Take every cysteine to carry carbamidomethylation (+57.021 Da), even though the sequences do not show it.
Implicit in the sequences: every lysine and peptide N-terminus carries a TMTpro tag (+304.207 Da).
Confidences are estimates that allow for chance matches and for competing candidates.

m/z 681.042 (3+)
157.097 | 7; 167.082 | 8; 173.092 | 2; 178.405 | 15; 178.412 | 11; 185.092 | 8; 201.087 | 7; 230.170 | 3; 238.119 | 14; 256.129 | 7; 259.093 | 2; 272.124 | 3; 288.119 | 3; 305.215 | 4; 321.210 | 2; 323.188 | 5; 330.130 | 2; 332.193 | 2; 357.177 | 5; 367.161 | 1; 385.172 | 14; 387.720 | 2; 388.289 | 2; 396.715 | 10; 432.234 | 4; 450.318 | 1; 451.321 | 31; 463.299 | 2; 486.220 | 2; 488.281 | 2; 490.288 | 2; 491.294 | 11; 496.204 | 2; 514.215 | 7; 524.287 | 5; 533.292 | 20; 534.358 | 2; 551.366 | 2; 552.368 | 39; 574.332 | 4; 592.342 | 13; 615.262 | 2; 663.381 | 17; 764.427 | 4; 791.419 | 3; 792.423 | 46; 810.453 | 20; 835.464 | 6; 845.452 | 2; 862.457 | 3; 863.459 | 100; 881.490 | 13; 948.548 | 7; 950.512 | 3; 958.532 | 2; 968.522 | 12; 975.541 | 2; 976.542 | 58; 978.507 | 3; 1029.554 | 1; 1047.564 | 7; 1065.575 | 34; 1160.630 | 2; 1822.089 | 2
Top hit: WTAEALPSAEETK, probability 0.99
Mods: only the fixed ones
Molecular formula: C79[13C]14H147N17[15N]4O29
Calculated mass: 2040.1025 Da
Organism: Homo sapiens
Measured neutral mass: 2040.104 Da
Termini: one end was not made by the enzyme
Stretches of unproven order: none
Peaks accounted for: int PS-CO at 157.097; int PS-H2O at 167.082; int TA at 173.092; int PS at 185.092; int AE at 201.087; int PSA-H2O at 238.119; int PSA at 256.129; int EE at 259.093; int AEA at 272.124; int SAE at 288.119; cleaved tag at 305.215; int AEE at 330.130; int PSAE at 385.172; y1 at 451.321; a1 at 463.299; b1 at 491.294; int PSAEE at 514.215; y7-H2O 2+ at 524.287; y7 2+ at 533.292; y2-H2O at 534.358; y2 at 552.368; b2-H2O at 574.332; b2 at 592.342; int PSAEET at 615.262; b3 at 663.381; a4 at 764.427; b4 at 792.423; y4 at 810.453; a5 at 835.464; b5-H2O at 845.452; b5 at 863.459; y5 at 881.490; a6 at 948.548; y6-H2O at 950.512; b6-H2O at 958.532; y6 at 968.522; b6 at 976.542; y7-H2O at 1047.564; y7 at 1065.575; b8 at 1160.630

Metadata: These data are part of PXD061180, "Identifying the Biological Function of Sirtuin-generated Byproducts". The sample under study is from Homo sapiens. Sample conditions: strain: HCT116; material: cell lysate; extract: soluble fraction after 48-58 °C heat gradient; multiplexed treatments: water control, O-acetyl-ADP-ribose, ADP-ribose, nicotinamide, NAD, AMP (1 mM each). Protein digestion was performed with trypsin. The instrument in this experiment was Orbitrap Fusion Lumos; ions were fragmented by HCD.